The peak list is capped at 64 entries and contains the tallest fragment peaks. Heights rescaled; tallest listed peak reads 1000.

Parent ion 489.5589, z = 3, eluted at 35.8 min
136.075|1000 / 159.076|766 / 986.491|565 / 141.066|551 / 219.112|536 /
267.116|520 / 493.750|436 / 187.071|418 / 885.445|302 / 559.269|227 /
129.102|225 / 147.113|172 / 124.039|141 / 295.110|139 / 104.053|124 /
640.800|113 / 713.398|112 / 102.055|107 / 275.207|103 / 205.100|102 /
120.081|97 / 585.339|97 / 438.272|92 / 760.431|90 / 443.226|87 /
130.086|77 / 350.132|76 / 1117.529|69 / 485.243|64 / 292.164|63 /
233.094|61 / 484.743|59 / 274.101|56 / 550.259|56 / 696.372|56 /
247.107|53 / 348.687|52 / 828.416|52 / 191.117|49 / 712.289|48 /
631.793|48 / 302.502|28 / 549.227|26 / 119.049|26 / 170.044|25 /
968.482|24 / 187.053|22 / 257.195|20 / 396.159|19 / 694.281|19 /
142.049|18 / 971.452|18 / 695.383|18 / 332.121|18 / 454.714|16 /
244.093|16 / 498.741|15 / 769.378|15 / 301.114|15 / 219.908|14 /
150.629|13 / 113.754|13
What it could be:
1. GEYMTGDQFYKK [high]
Formula: C66H95N15O21S
Monoisotopic mass: 1465.6548 Da
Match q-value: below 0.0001
Observed mass: 1465.655 Da
Peak identities:
136.075|1000 [immonium Y] / 159.076|766 [a2] / 986.491|565 [y8] / 141.066|551 [?] / 219.112|536 [?] /
267.116|520 [internal-YM-28] / 493.750|436 [y8^2+] / 187.071|418 [b2] / 885.445|302 [y7] / 559.269|227 [y9^2+] /
129.102|225 [y1-18] / 147.113|172 [y1] / 124.039|141 [?] / 295.110|139 [internal-YM] / 104.053|124 [immonium M] /
640.800|113 [y10^2+] / 713.398|112 [y5] / 102.055|107 [immonium E] / 275.207|103 [y2] / 205.100|102 [internal-MT-28] /
120.081|97 [immonium F] / 585.339|97 [y4] / 438.272|92 [y3] / 760.431|90 [?] / 443.226|87 [y7^2+] /
130.086|77 [y1-17] / 350.132|76 [b3] / 1117.529|69 [y9] / 485.243|64 [y8-18^2+ 13C] / 292.164|63 [internal-YK] /
233.094|61 [internal-MT] / 484.743|59 [y8-18^2+] / 274.101|56 [internal-TGD] / 550.259|56 [y9-18^2+] / 696.372|56 [y5-17] /
247.107|53 [?] / 348.687|52 [y5-17^2+] / 828.416|52 [y6] / 191.117|49 [?] / 712.289|48 [?] /
631.793|48 [y10-18^2+] / 302.502|28 [?] / 549.227|26 [?] / 119.049|26 [?] / 170.044|25 [?] /
968.482|24 [y8-18] / 187.053|22 [?] / 257.195|20 [y2-18] / 396.159|19 [internal-YMT] / 694.281|19 [?] /
142.049|18 [?] / 971.452|18 [?] / 695.383|18 [?] / 332.121|18 [b3-18] / 454.714|16 [?] /
244.093|16 [internal-DQ] / 498.741|15 [?] / 769.378|15 [?] / 301.114|15 [internal-GDQ] / 219.908|14 [?] /
150.629|13 [?] / 113.754|13 [?]

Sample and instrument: Organism(s): Nasonia vitripennis. Protein cleavage by trypsin. Instrument used: Q Exactive HF.